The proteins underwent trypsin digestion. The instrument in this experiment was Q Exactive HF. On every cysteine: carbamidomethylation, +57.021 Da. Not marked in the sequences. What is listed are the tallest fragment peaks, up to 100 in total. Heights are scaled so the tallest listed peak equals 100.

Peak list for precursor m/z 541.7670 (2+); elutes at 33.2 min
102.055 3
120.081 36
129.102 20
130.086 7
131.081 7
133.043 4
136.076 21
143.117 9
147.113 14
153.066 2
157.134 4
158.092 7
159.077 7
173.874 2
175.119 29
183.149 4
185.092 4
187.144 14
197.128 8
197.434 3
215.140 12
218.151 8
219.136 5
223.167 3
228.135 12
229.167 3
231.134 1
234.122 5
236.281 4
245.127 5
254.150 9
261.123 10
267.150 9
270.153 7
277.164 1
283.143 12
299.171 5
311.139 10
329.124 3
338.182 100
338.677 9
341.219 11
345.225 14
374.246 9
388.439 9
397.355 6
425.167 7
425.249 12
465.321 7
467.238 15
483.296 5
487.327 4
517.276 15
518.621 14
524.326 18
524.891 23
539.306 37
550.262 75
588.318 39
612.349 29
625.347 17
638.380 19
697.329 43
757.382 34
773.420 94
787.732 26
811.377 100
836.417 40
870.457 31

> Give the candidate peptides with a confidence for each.
SALNFPDYR
Chance of being right: 99%

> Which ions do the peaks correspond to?
- 175.12: y1
- 338.18: y2
- 550.26: y4
- 697.33: y5
- 811.38: y6
- 159.08: b2
- 158.09: y1-NH3
- 254.15: b3-H2O
- 131.08: a2
- 299.17: ALN internal
- 120.08: Imm-F
- 136.08: Imm-Y

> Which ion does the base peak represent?
The ion observed at m/z 338.182 is y2. It represents the last 2 residues (YR), charge 1+.

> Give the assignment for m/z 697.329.
The signal at m/z 697.329 is annotated y5: the last 5 residues (FPDYR), charge 1+.